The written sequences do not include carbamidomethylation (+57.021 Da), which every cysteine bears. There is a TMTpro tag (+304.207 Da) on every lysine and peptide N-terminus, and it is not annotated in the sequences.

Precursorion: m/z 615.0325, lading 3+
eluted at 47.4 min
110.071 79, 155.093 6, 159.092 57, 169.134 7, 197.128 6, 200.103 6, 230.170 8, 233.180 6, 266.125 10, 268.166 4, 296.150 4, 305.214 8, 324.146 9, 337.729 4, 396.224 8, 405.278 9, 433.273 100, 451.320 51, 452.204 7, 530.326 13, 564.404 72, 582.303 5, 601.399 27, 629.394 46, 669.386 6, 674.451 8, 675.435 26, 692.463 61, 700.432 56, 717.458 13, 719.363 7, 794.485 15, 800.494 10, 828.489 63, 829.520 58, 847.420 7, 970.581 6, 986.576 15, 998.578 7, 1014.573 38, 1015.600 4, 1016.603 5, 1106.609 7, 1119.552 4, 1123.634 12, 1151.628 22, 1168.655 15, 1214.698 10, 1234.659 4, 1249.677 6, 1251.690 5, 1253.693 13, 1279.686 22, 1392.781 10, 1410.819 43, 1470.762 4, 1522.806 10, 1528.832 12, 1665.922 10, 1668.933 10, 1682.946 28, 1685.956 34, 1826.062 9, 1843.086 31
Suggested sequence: QPVAQWHQLK (prob. 99%)
Mods: only the fixed ones | Chemical formula: C73[13C]14H137N19[15N]4O20 | Calculated mass: 1842.0761 Da | Share of listed intensity explained: 81% | Bond coverage: 9 of 9 | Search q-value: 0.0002 | Protein match: Synaptotagmin-7 (Syt7, Q62747) | Location: 393-402 | Taxon: Rattus norvegicus | Measured neutral mass: 1842.076 Da | Stretches of unproven order: none
Peaks accounted for:
110.071 79 immonium H, 155.093 6 ?, 159.092 57 immonium W, 169.134 7 PV-CO internal, 197.128 6 PV internal, 200.103 6 AQ internal, 230.170 8 ?, 233.180 6 ?, 266.125 10 HQ internal, 268.166 4 PVA internal, 296.150 4 WH-CO internal, 305.214 8 whole tag, 324.146 9 WH internal, 337.729 4 ?, 396.224 8 PVAQ internal, 405.278 9 a1, 433.273 100 b1, 451.320 51 y1, 452.204 7 QWH internal, 530.326 13 b2, 564.404 72 y2, 582.303 5 PVAQW internal, 601.399 27 a3, 629.394 46 b3, 669.386 6 ?, 674.451 8 y3-H2O, 675.435 26 y3-NH3, 692.463 61 y3, 700.432 56 b4, 717.458 13 ?, 719.363 7 PVAQWH internal, 794.485 15 ?, 800.494 10 a5, 828.489 63 b5, 829.520 58 y4, 847.420 7 ?, 970.581 6 ?, 986.576 15 a6, 998.578 7 y5-NH3, 1014.573 38 b6, 1015.600 4 y5, 1016.603 5 ?, 1106.609 7 ?, 1119.552 4 ?, 1123.634 12 a7, 1151.628 22 b7, 1168.655 15 ?, 1214.698 10 y7, 1234.659 4 ?, 1249.677 6 ?, 1251.690 5 a8, 1253.693 13 ?, 1279.686 22 b8, 1392.781 10 b9, 1410.819 43 y9, 1470.762 4 ?, 1522.806 10 ?, 1528.832 12 ?, 1665.922 10 ?, 1668.933 10 ?, 1682.946 28 ?, 1685.956 34 ?, 1826.062 9 ?, 1843.086 31 prec

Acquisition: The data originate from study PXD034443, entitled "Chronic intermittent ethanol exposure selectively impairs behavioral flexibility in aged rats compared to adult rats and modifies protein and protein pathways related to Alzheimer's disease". organism=Rattus norvegicus. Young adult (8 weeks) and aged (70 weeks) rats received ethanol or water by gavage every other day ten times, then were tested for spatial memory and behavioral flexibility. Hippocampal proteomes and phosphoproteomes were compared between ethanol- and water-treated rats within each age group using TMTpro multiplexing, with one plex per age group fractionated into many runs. Sample conditions: material: hippocampus; time: aged (70 weeks old at start); tmt mix: ethanol gavage and water gavage rats; fraction: 12. The proteins were cleaved with trypsin. Acquisition was done on Q Exactive HF.